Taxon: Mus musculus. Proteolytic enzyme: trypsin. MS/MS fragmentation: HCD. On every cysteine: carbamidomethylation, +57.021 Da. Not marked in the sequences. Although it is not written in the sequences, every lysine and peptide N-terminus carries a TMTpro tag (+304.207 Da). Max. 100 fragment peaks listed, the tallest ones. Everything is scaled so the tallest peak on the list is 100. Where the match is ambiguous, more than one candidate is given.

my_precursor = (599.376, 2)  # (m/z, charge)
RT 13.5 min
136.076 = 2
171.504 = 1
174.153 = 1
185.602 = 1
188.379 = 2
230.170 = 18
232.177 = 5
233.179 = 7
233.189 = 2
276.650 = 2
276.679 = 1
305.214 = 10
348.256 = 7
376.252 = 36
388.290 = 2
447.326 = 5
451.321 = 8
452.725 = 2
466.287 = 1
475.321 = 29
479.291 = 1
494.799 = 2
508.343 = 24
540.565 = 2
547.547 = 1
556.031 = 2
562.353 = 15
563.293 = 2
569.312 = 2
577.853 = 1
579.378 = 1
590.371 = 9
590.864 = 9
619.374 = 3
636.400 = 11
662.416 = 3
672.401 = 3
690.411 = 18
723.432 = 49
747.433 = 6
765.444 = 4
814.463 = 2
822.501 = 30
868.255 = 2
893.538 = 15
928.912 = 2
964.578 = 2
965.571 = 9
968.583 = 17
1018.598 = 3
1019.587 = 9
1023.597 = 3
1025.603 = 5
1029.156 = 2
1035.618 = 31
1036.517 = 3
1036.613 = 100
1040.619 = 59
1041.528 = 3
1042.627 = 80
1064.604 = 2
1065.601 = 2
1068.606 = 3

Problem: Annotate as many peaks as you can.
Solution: 305.214 cleaved tag | 447.326 a2 | 451.321 y1 | 475.321 b2 | 508.343 y2 | 562.353 b3 | 579.378 y3 | 590.371 precursor-H2O^2 | 590.864 precursor-NH3^2 | 619.374 b4 | 636.400 y4 | 662.416 a5 | 672.401 b5-H2O | 690.411 b5 | 723.432 y5 | 747.433 b6

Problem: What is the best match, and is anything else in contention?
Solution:
- GLSGAGK - 98%